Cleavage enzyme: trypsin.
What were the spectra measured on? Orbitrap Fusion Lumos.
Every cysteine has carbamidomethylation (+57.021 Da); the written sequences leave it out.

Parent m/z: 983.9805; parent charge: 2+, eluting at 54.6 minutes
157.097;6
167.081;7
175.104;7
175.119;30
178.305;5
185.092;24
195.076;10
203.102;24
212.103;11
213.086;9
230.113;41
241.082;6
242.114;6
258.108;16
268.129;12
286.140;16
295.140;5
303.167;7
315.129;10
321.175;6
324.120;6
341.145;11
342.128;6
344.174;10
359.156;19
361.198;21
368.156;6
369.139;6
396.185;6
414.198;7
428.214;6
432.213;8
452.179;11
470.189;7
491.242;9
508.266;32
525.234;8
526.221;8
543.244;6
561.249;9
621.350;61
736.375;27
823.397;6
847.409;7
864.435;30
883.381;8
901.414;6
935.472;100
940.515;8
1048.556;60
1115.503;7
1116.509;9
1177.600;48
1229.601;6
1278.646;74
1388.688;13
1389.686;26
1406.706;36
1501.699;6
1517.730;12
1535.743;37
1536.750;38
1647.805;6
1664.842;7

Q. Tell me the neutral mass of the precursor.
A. It is 1965.946 Da, since (m/z − 1.00728) × 2 gives that value.

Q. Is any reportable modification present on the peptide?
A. Yes, it is modified: deamidation on Q5.

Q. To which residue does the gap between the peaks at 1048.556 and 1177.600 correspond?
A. Gap 129.044: glutamate (E), residue mass 129.043.

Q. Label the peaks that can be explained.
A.
y1 +R 175.119
y2 +W 361.198
y3 +F 508.266
y4 +I 621.350
y5 +D 736.375
y6 +Q 864.435
y7 +A 935.472
y8 +I 1048.556
y9 +E 1177.600
y10 +T 1278.646
y11 +Q 1406.706
y12 +Q[Deamidated] 1535.743
b2 +TT 203.102
b4 +TQ 432.213
b5 +Q[Deamidated] 561.249
y2-17 344.174
y3-17 491.242
y6-17 847.409
y11-18 1388.688
y11-17 1389.686
y12-18 1517.730
y13-18^2 823.397
b2-18 185.092
b3-18 286.140
b4-18 414.198
b5-18 543.244
int TQ-18 212.103
int TQ 230.113
int QQ[Deamidated] 258.108
int AQD 315.129
int TQQ[Deamidated]-18 341.145
int TQQ[Deamidated] 359.156
int IAQD 428.214
y12 M+1 1536.750

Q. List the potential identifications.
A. TTTQQ[Deamidated]QTEIAQDIFWR
Match confidence: 99%
Other possibilities: none

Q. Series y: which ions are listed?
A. y1, y2, y3, y4, y5, y6, y7, y8, y9, y10, y11 and y12.

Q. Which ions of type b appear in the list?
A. b2, b4 and b5.

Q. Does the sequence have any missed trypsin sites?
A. None.

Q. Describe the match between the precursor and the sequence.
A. m/z calculated: 983.9789. Resulting error: +1.6 ppm.